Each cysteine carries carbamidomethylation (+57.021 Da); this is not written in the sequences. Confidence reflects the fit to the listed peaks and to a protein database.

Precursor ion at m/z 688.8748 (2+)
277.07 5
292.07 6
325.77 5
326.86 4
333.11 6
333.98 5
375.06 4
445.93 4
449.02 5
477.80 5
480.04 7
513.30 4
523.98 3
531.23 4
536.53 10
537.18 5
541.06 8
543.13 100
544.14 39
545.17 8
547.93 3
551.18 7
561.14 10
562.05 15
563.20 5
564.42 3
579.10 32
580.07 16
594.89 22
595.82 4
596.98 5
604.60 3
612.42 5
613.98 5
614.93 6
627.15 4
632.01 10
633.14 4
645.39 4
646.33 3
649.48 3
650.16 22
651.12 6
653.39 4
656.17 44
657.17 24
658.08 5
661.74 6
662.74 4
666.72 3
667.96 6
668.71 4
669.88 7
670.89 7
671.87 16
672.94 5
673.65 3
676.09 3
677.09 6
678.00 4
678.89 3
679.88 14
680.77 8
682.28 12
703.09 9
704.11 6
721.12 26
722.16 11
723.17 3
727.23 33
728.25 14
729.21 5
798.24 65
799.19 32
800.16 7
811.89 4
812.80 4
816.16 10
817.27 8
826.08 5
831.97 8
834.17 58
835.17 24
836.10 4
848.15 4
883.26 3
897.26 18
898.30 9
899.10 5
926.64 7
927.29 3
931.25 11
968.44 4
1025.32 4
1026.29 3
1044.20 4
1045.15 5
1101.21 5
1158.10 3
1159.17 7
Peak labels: 333.11: y3+ +N(+0.98)AK, 543.13: y5+ +PL, 656.17: y6+ +L, 727.23: y7+ +A, 798.24: y8+ +A, 897.26: y9+ +V, 1025.32: y10+ +Q, 594.89: y11++ +Y, 480.04: b4+, 579.10: b5+ +V, 650.16: b6+ +A, 721.12: b7+ +A, 834.17: b8+ +L, 931.25: b9+ +P, 561.14: b5-H2O+, 562.05: b5-NH3+, 632.01: b6-H2O+, 703.09: b7-H2O+, 816.16: b8-H2O+, 679.88: precursor-H2O++, 544.14: y5+ isotope, 563.20: b5-NH3+ isotope, 580.07: b5+ isotope, 651.12: b6+ isotope, 657.17: y6+ isotope, 722.16: b7+ isotope, 728.25: y7+ isotope, 799.19: y8+ isotope, 835.17: b8+ isotope, 898.30: y9+ isotope
Best match: STYQVAALPLN(+0.98)AK (fairly confident, 95%)
Formula: C62H101N15O20 | Observed mass: 1375.735 Da | Order taken from the database: S1-T2, N11-K13

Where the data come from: The proteins had been digested by trypsin. The peptide ions were fragmented by CID. Fragments were measured at unit resolution, so match them within 0.5 m/z.